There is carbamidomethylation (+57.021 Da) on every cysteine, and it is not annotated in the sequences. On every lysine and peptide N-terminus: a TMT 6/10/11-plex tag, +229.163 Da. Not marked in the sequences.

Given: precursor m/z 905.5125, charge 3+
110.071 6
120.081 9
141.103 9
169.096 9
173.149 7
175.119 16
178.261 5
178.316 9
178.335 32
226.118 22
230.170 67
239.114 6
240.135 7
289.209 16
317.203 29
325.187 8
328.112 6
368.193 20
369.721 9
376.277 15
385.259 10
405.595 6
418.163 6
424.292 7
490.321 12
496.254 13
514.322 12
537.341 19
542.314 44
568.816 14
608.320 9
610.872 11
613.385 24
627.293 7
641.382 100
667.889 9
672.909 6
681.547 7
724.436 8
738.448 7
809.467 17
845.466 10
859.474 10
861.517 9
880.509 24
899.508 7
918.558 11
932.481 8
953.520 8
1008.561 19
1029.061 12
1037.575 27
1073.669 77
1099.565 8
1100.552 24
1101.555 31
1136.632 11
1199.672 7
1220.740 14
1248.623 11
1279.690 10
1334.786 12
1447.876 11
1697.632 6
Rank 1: SPQVPAAQQMLNFPEKNK - firm
Elemental formula: C113[13C]12H203N28[15N]3O33S | Calculated mass: 2713.5194 Da | Precursor mass error: -1.4 ppm | Cleavages seen: 15 of 17 | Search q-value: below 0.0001 | Organism: Homo sapiens | Neutral mass: 2713.516 Da | Order not shown by the fragments: P2-Q3, P14-E15
Assignments:
110.071 6 ?
120.081 9 imm(F)
141.103 9 internal PA-CO
169.096 9 internal PA
173.149 7 ?
175.119 16 ?
178.261 5 ?
178.316 9 ?
178.335 32 ?
226.118 22 internal PQ
230.170 67 whole tag
239.114 6 ?
240.135 7 internal PAA
289.209 16 a1
317.203 29 b1
325.187 8 internal PQV
328.112 6 ?
368.193 20 internal PAAQ
369.721 9 ?
376.277 15 y1
385.259 10 ?
405.595 6 ?
418.163 6 ?
424.292 7 y3++
490.321 12 y2
496.254 13 internal PAAQQ
514.322 12 a3
537.341 19 y5++
542.314 44 b3
568.816 14 ?
608.320 9 ?
610.872 11 y6++
613.385 24 a4
627.293 7 internal PAAQQM
641.382 100 b4
667.889 9 y7++
672.909 6 ?
681.547 7 ?
724.436 8 y8++
738.448 7 b5
809.467 17 b6
845.466 10 y10-NH3++
859.474 10 ?
861.517 9 ?
880.509 24 b7
899.508 7 parent-H2O+++
918.558 11 ?
932.481 8 ?
953.520 8 y12++
1008.561 19 b8
1029.061 12 y14-NH3++
1037.575 27 y14++
1073.669 77 y5
1099.565 8 ?
1100.552 24 ?
1101.555 31 ?
1136.632 11 b9
1199.672 7 y17++
1220.740 14 y6
1248.623 11 ?
1279.690 10 ?
1334.786 12 y7
1447.876 11 y8
1697.632 6 ?

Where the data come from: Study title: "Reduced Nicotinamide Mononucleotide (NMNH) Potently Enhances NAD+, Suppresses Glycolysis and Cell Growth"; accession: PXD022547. The material is from Homo sapiens. Conditions of this sample: material: cultured cells. Digest: trypsin. These are HCD spectra acquired on Orbitrap Fusion Lumos.